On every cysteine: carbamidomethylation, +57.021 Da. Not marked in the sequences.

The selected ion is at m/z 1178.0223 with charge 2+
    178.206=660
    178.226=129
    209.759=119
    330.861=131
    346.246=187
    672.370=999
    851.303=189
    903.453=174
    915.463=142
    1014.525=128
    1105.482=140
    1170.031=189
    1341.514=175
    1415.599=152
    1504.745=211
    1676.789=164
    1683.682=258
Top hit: GMDSCKGDSGGAFAVQDPNDKAK (0.90)
Modified residues: only the fixed ones | Mass error: +1.4 ppm | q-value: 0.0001 | Observed mass: 2354.030 Da | Order taken from the database: G1-K6, G7-D8, S9-A14, Q16-D17, P18-D20, K21-K23
What each peak is: 672.370 [y6], 1683.682 [b17], 1504.745 [y15], 851.303 [b8], 346.246 [y3], 1341.514 [b14], 1676.789 [y17], 915.463 [y8], 1014.525 [y9]

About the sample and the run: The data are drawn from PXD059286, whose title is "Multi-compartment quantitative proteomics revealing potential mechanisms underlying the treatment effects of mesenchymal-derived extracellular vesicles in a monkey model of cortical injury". Sampled organism(s): Macaca mulatta. The sample: material: depleted plasma; health: cortical injury of primary motor cortex; time: 14 days after injury (before second infusion). The digesting enzyme was trypsin. Instrument used: Orbitrap Fusion Lumos. Fragmentation used: HCD.